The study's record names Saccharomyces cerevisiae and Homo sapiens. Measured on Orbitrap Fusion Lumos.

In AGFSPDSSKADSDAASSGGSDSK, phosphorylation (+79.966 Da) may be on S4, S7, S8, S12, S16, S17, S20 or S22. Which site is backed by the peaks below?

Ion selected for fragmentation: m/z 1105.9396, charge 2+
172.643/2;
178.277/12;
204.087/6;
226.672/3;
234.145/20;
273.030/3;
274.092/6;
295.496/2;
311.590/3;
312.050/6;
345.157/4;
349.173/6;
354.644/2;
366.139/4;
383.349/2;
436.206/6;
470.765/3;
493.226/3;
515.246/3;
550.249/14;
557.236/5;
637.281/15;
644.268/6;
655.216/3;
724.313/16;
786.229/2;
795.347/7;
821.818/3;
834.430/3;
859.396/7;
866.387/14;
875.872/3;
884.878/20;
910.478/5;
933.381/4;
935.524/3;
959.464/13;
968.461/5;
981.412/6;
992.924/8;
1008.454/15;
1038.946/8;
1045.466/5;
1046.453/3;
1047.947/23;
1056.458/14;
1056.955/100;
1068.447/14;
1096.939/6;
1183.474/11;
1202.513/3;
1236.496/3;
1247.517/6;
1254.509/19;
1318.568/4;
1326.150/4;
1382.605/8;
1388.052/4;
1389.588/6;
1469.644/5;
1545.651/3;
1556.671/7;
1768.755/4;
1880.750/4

The peptide is AGFS(ph)PDSSKADSDAASSGGSDSK, with the modification on S4. The fragment evidence, y19^2 at 884.878, y17 at 1556.671 and y19 at 1768.755, agrees with S4 but not with S7. Fits S4, not S8: y19^2 at 884.878, y16 at 1469.644 and y17 at 1556.671. Placement on S4 fits y19^2 at 884.878, y12 at 1068.447 and y14 at 1254.509; placement on S12 does not.

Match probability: 0.99
What each peak is: y2 at 234.145, y3 at 349.173, y4 at 436.206, y5 at 493.226, y6 at 550.249, y7 at 637.281, y8 at 724.313, y9 at 795.347, y10 at 866.387, y11 at 981.412, y12 at 1068.447, y13 at 1183.474, y14 at 1254.509, y15 at 1382.605, y16 at 1469.644, y17 at 1556.671, y19 at 1768.755, y19^2 at 884.878, b6 at 655.216, y14-18 at 1236.496, y19-18^2 at 875.872, y21-98^2 at 992.924, b4-98 at 345.157, b6-98 at 557.236, b7-98 at 644.268, b9-98 at 859.396, b11-98 at 1045.466, b13-98 at 1247.517, b14-98 at 1318.568, b15-98 at 1389.588, prec-98^2 at 1056.955, prec-18^2 at 1096.939, internal PDSSK at 515.246, b11-98 M+1 at 1046.453